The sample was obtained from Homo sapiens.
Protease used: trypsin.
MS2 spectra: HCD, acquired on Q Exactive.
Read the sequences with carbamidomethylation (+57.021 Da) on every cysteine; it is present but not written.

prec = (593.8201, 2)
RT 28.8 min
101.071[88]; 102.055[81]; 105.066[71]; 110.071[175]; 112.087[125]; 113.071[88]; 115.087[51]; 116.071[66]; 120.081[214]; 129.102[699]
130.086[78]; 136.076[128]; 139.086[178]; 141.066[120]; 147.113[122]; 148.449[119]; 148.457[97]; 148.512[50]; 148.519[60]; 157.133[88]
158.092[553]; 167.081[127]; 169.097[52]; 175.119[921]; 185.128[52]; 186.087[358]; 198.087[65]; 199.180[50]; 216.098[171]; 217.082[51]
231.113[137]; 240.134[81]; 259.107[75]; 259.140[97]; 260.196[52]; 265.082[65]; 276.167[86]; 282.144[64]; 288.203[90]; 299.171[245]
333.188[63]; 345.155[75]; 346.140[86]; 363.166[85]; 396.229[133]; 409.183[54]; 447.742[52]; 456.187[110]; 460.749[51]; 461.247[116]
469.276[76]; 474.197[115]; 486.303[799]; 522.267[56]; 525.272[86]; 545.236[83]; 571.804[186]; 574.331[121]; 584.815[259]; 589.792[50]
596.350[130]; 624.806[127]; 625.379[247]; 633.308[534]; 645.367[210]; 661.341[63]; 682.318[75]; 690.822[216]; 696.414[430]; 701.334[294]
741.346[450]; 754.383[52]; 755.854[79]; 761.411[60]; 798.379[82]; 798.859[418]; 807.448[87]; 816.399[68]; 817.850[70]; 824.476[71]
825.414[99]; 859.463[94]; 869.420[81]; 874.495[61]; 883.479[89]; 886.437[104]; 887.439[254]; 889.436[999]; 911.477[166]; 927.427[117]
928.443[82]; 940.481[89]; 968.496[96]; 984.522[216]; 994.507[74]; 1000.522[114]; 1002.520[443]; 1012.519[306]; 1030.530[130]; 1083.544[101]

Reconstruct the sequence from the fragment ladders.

Since the precursor at m/z 593.8201 has charge 2+, its neutral mass is 1185.626 Da.

y ions read from the C-terminal end; the starting point is water plus a proton (19.018):
y1 175.119: +156.101 = R
y2 276.167: +101.048 = T
y4 486.303: +210.136 = a gap that could be L/I + P
Delta (MH+ - last y): 700.33 = an unread stretch

Reading the b ions from the N-terminus, with a proton (1.007) as the start:
b2 259.107: +258.100 = maybe E + E
b3 346.140: +87.033 = S
b4 474.197: +128.057 = Q
b5 545.236: +71.039 = A
b6 701.334: +156.098 = R
b7 798.379: +97.045 = P
b8 911.477: +113.098 = L/I
b9 1012.519: +101.042 = T
From the last b ion to the whole peptide (MH+, less water): 156.10 = R

Reading, N- to C-terminus: (258.100 Da)SQARPLTR (unresolved stretches are given as masses). Mass does not tell L from I, so L stands for either.

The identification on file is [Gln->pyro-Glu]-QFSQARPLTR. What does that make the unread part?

[Gln->pyro-Glu]-QF accounts for the 258.100 gap (calc. 258.100).
Total: 1185.625 Da calculated, 1185.626 Da from the precursor.

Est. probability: 99%
Peak annotations: {"imm(Q)": 101.071, "imm(R-17)": 112.087, "imm(F)": 120.081, "y1-17": 158.092, "y1": 175.119, "a2": 231.113, "b2": 259.107, "y2-17": 259.140, "y2": 276.167, "internal FSQ-18": 345.155, "b3": 346.140, "internal FSQ": 363.166, "b4-18": 456.187, "y4-17": 469.276, "b4": 474.197, "y4": 486.303, "b5": 545.236, "p-18^2+": 584.815, "y5-17": 625.379, "y6-17": 696.414, "b6": 701.334, "b7": 798.379, "y7-17": 824.476, "a8": 883.479, "b8": 911.477, "a9": 984.522, "b9-18": 994.507, "b9": 1012.519}